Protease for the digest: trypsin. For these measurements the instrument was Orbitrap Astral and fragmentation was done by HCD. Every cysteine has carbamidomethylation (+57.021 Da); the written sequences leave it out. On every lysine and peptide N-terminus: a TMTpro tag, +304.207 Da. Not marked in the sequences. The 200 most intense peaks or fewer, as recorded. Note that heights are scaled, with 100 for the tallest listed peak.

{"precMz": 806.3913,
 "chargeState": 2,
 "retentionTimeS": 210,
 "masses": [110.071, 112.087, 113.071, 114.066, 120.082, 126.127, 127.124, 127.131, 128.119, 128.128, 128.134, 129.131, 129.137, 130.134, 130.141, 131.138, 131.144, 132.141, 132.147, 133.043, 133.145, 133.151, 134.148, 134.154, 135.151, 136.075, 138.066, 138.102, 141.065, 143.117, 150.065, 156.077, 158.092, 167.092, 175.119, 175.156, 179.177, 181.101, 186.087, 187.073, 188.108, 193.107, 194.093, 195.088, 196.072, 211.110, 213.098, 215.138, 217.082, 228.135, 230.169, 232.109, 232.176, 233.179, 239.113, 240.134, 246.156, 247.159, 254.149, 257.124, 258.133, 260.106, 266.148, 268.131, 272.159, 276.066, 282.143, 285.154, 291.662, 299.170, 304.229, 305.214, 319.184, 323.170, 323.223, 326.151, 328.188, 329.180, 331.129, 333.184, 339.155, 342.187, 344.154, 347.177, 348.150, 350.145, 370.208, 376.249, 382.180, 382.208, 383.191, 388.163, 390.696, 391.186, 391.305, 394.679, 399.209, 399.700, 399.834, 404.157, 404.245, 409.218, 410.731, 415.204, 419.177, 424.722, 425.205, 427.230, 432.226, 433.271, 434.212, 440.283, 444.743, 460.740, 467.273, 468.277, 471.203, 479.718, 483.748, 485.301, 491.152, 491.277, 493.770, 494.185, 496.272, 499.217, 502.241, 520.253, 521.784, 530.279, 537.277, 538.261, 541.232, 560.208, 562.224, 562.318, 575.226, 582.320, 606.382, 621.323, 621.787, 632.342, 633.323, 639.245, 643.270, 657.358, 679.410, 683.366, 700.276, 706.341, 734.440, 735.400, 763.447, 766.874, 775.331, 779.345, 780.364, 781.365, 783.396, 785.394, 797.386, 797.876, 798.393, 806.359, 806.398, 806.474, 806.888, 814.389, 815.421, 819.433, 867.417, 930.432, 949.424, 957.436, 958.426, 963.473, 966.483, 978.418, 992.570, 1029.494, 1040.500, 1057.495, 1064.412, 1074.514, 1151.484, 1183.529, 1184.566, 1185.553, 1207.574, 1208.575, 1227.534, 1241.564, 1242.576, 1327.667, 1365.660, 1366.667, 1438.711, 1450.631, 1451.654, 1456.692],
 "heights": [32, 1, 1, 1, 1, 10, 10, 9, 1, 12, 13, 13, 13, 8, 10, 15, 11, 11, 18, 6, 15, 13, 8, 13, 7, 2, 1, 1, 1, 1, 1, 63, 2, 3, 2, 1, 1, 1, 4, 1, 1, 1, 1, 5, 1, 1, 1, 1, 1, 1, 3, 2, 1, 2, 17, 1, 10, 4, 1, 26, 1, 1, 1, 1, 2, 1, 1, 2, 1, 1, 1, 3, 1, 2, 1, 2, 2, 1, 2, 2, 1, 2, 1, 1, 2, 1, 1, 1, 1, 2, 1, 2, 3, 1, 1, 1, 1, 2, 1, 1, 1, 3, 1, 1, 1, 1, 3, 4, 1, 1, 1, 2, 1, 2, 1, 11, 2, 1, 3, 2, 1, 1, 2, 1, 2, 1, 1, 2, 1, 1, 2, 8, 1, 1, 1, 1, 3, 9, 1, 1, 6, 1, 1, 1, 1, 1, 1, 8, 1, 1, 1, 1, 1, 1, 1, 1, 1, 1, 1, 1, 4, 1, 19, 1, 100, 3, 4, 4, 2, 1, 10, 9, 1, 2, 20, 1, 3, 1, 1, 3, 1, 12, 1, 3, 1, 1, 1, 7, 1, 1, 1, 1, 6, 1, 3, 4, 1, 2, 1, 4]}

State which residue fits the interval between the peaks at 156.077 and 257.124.
Spacing 101.047 -> threonine (T), residue mass 101.048.

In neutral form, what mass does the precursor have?
(m/z − 1.00728) × 2 = 1610.768 Da.

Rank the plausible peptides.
{"YNTDCVQGLTH": "near certain"}

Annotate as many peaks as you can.
y1	156.077
y2	257.124
y3	370.208
y4	427.230
y7	814.389
b1	468.277
b2	582.320
b3	683.366
b4	798.393
b5	958.426
b6	1057.495
b7	1185.553
b8	1242.576
b10	1456.692
y1-H2O	138.066
y2-H2O	239.113
y4-H2O	409.218
y5-H2O	537.277
y5-NH3	538.261
b4-NH3	781.365
a1	440.283
a5	930.432
a6	1029.494
prec-H2O^2	797.386
prec-NH3^2	797.876
internal QG-CO	158.092
internal QG	186.087
internal LT	215.138
internal TD	217.082
internal VQ	228.135
internal CV-CO	232.109
internal GLT-H2O	254.149
internal CV	260.106
internal GLT	272.159
internal DC	276.066
internal VQG	285.154
internal QGL	299.170
internal CVQ	388.163
internal NTDC	491.152
immonium H	110.071
immonium C(cam)	133.043
immonium Y	136.075
tag ion	305.214
reporter	126.127
reporter	127.124
reporter	127.131
reporter	128.128
reporter	128.134
reporter	129.131
reporter	129.137
reporter	130.134
reporter	130.141
reporter	131.138
reporter	131.144
reporter	132.141
reporter	132.147
reporter	133.145
reporter	133.151
reporter	134.148
reporter	134.154
reporter	135.151

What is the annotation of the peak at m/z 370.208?
Peak at m/z 370.208, assigned y3: the last 3 residues (LTH), charge 1+.

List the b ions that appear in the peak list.
b1, b2, b3, b4, b5, b6, b7, b8 and b10.

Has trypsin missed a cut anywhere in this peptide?
No.

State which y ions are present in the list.
y1, y2, y3, y4 and y7.